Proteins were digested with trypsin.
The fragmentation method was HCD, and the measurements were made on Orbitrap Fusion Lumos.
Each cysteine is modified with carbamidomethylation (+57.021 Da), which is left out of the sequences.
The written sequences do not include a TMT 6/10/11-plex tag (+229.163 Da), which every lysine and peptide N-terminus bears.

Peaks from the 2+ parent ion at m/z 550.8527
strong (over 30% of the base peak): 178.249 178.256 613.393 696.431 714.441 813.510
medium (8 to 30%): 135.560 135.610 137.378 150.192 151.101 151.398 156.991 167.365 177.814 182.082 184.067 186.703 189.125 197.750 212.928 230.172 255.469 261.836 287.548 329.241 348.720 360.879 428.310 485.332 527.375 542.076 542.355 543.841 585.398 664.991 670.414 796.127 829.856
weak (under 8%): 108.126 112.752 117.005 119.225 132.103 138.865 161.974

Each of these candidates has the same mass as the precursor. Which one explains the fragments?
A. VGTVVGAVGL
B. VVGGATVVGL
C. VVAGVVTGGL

The answer is B, VVGGATVVGL.

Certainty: 99%
Fragment matches:
132.103,y1
189.125,y2
230.172,tag ion
329.241,b1
428.310,b2
485.332,b3
542.355,b4
585.398,a5
613.393,b5
696.431,b6-H2O
714.441,b6
813.510,b7